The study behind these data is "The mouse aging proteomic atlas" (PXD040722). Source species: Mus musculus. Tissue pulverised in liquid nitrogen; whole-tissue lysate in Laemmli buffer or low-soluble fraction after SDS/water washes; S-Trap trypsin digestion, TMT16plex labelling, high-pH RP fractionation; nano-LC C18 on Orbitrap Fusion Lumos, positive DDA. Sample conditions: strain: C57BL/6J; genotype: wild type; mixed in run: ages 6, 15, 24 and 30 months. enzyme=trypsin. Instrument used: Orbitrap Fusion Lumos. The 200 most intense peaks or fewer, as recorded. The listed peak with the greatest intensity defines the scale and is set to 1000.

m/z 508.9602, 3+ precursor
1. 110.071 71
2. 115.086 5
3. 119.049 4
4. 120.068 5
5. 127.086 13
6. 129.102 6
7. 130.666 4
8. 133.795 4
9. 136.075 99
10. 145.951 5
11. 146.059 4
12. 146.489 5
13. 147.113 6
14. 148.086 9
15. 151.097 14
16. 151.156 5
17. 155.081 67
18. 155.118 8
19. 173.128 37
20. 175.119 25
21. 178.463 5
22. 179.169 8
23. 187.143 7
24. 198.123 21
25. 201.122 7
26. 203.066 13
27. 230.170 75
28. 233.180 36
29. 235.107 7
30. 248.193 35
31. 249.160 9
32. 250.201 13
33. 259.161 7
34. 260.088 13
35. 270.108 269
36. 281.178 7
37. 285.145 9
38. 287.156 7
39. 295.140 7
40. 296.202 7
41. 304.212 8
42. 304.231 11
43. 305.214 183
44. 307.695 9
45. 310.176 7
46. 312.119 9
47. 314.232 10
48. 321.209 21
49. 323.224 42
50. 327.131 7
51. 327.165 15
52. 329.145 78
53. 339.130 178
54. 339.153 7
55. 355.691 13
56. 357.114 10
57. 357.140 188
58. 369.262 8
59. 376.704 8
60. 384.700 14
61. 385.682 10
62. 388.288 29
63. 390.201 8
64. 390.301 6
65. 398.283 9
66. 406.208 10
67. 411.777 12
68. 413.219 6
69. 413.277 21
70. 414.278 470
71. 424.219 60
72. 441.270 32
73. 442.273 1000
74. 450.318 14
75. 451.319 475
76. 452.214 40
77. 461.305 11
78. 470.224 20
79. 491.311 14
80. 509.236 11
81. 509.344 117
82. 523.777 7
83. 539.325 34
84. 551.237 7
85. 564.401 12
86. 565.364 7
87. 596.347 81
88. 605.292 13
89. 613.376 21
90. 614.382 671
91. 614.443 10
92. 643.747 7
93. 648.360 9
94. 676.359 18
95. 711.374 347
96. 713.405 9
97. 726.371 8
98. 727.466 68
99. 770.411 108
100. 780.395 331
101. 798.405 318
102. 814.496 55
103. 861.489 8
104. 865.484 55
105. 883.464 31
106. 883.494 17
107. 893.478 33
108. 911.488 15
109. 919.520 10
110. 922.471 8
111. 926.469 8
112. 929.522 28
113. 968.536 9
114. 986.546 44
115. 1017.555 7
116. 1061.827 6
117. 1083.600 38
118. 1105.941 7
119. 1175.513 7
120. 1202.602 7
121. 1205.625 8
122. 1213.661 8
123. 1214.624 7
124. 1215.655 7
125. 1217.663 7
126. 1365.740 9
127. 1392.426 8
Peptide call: [TMTpro]-HPGDSIYK[TMTpro]
Match confidence: 0.99
Elemental formula: C57[13C]14H111N13[15N]4O19 | Error: -0.4 ppm | Share of listed intensity explained: 77% | Organism: Mus musculus | Precursor neutral mass: 1523.859 Da | Order taken from the database: none
Peak labels: 442.273 -> b1+, 614.382 -> y2+, 451.319 -> y1+, 414.278 -> a1+, 711.374 -> b4+, 780.395 -> b5-H2O+, 798.405 -> b5+, 270.108 -> internal-PGD, 357.140 -> internal-PGDS, 305.214 -> tag ion, 770.411 -> a5+, 136.075 -> imm Y, 596.347 -> b3+, 110.071 -> imm H, 727.466 -> y3+, 155.081 -> internal-PG, 814.496 -> y4+, 986.546 -> y6+, 1083.600 -> y7+, 173.128 -> internal-SI-CO, 539.325 -> b2+, 893.478 -> b6-H2O+, 929.522 -> y5+, 470.224 -> internal-PGDSI, 883.494 -> a6+, 911.488 -> b6+, 260.088 -> internal-GDS, 127.086 -> internal-PG-CO, 203.066 -> internal-DS, 307.695 -> y2++, 968.536 -> y6-H2O+, 201.122 -> internal-SI